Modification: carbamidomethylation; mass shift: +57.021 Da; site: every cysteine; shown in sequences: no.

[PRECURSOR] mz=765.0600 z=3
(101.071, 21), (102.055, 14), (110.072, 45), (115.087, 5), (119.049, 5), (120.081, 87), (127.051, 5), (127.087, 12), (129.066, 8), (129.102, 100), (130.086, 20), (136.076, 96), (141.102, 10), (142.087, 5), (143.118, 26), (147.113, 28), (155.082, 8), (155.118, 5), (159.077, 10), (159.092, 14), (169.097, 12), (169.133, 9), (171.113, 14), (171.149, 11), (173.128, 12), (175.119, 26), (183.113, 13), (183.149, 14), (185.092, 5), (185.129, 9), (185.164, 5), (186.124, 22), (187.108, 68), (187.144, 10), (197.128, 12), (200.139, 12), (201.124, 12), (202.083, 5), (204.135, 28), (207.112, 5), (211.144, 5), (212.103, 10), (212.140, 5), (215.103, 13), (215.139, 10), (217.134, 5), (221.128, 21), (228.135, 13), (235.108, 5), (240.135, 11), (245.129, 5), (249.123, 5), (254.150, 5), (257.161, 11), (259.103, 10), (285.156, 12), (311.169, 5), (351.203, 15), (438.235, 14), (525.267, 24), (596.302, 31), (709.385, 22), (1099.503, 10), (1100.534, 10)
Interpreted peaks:
| m/z | ion |
|---|---|
| 101.07 | imm(Q) |
| 110.07 | imm(H) |
| 120.08 | imm(F) |
| 129.07 | internal GA |
| 129.10 | y1-18 |
| 130.09 | y1-17 |
| 136.08 | imm(Y) |
| 143.12 | internal LG-28 |
| 147.11 | y1 |
| 159.08 | internal AS |
| 171.11 | internal LG |
| 173.13 | internal LS-28 |
| 183.11 | internal LS-18 |
| 185.13 | internal IA |
| 186.12 | y2-18 |
| 187.11 | a2 |
| 187.14 | internal TL-28 |
| 197.13 | internal TL-18 |
| 200.14 | internal NL-28 |
| 201.12 | internal LS |
| 204.14 | y2 |
| 207.11 | internal SF-28 |
| 215.10 | b2 |
| 215.14 | internal TL |
| 228.14 | internal NL |
| 235.11 | internal SF |
| 259.10 | internal SGN |
| 285.16 | internal GNL |
| 351.20 | y3 |
| 438.24 | y4 |
| 525.27 | y5 |
| 596.30 | y6 |
| 709.39 | y7 |
Putative peptide: DVYGGAHQTLGLSGNLIASSFGK via the M+1 peak
Probability correct: 0.90
Close rivals: n/a
Mods: none | Molecular formula: C101H158N28O33 | Calculated mass: 2291.1546 Da | Protein's organism: Homo sapiens | Observed mass: 2292.158 Da (M+1 peak) | Stretches of unproven order: D1-V2, Y3-L16

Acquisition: Species: Homo sapiens. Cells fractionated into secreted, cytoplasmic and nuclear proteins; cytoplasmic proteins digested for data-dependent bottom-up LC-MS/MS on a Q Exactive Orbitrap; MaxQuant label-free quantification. The sample: strain: HUVEC (primary human umbilical vein endothelial cells); material: endothelial cells; extract: cytoplasmic protein fraction; treatment: untreated control; method: Q Exactive, data-dependent acquisition, label-free. Protease for the digest: trypsin. Fragmentation method: HCD.